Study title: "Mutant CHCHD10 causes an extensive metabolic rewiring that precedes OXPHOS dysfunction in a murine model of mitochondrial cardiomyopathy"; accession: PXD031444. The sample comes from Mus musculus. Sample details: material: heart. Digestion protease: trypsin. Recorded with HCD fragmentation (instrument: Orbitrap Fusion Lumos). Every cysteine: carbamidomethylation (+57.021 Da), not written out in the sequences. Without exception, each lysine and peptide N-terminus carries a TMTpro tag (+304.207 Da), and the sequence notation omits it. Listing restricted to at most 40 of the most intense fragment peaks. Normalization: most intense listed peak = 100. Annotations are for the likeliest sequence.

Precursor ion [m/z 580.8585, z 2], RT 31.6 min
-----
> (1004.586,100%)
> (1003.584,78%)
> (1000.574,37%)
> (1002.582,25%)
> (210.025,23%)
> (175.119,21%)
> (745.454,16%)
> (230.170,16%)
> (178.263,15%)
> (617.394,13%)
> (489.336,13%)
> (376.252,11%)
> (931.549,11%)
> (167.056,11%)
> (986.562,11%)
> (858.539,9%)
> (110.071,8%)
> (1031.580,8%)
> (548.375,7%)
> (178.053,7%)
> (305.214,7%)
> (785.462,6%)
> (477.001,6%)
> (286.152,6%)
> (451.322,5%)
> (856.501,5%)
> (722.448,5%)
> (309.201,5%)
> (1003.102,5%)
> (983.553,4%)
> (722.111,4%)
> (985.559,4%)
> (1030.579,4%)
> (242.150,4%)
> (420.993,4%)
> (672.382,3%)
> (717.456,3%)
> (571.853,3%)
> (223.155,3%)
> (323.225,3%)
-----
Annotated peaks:
mz,ion
175.119,y1+ +R
672.382,y5+
785.462,y6+ +L
376.252,b1+ +A
489.336,b2+ +L
617.394,b3+ +Q
745.454,b4+ +Q
858.539,b5+ +L
286.152,y2-NH3+
717.456,a4+
571.853,prec-H2O++
305.214,whole tag
Interpretation: ALQQLQR (confidence 0.99)
Modifications: only the fixed ones
Chemical formula: C44[13C]7H90N14[15N]2O14
Monoisotopic mass: 1159.6998 Da
Cleavages seen: 6 of 6
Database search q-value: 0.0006
Protein match: Glutathione peroxidase 7 (Gpx7, Q99LJ6)
Protein positions: 65-71
Protein's organism: Mus musculus
Order not shown by the fragments: none